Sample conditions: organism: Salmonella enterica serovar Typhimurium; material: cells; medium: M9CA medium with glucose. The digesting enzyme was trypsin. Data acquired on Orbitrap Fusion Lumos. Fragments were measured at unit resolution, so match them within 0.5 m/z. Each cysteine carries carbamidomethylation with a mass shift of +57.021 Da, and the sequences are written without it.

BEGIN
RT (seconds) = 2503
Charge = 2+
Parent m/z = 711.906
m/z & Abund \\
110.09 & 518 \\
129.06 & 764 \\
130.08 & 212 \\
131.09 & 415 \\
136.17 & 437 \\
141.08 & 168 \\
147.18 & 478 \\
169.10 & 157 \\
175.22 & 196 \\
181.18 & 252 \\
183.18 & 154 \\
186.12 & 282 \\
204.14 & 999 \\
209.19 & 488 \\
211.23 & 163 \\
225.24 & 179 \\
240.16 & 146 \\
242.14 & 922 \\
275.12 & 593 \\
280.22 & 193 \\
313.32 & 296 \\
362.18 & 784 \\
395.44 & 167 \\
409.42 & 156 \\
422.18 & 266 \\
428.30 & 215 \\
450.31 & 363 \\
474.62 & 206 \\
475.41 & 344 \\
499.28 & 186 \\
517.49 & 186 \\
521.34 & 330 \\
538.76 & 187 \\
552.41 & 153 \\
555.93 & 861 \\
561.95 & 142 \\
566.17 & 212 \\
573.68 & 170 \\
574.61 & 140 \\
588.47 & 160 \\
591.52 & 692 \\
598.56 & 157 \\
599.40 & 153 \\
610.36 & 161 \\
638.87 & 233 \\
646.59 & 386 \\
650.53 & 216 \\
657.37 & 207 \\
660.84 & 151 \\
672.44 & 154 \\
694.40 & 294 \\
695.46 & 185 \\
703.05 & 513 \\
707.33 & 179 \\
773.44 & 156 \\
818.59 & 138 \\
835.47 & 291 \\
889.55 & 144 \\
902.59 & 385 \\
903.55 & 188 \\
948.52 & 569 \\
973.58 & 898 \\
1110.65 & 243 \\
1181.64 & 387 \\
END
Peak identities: 129.06 y1-H2O; 136.17 Y immonium; 147.18 y1; 225.24 b2-NH3; 242.14 b2; 275.12 y2; 313.32 b3; 499.28 y4-NH3; 555.93 y9 2+; 591.52 y10 2+; 638.87 b11 2+ or y11-H2O 2+; 657.37 b6; 703.05 prec-H2O 2+; 889.55 b8-H2O; 1110.65 y9; 1181.64 y10
Proposed peptide: QLASRTSYLKQK (strong)
Mods: none; Cleavages seen: 5 of 11; Neutral mass: 1421.797 Da; Residues whose order the peaks leave open: Q1-L2, S4-T6, S7-K10